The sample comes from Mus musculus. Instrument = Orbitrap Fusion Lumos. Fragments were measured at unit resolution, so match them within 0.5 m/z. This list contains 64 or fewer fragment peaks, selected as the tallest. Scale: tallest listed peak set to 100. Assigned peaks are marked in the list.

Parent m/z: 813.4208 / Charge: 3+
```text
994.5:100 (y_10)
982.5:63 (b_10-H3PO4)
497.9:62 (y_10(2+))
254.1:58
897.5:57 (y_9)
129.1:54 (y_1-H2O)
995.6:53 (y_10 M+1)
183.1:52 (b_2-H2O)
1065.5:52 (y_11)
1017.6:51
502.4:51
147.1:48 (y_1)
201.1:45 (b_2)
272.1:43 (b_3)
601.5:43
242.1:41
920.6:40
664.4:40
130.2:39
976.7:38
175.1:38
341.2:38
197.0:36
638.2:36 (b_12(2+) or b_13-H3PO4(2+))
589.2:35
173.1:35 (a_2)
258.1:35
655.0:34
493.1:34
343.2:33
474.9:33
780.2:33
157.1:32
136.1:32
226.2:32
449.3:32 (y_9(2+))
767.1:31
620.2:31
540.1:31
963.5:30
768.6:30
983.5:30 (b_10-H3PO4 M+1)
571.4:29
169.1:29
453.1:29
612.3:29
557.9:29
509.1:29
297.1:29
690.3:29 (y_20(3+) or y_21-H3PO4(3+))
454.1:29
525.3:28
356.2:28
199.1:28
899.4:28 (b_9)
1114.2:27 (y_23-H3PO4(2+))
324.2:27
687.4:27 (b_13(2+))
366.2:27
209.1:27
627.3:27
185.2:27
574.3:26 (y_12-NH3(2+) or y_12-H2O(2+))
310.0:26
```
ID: LSAVSSRPTT[Phospho]PPVAPPQAVSGPNK
Estimated probability: 0.80
Lower-ranked matches: LSAVSS[Phospho]RPTTPPVAPPQAVSGPNK (confidence 0.10); LSAVS[Phospho]SRPTTPPVAPPQAVSGPNK (confidence 0.05); LSAVSSRPT[Phospho]TPPVAPPQAVSGPNK (confidence 0.05)
Protein match: Transcription initiation factor TFIID subunit 9B (Taf9b, Q6NZA9) | Residues: 146-169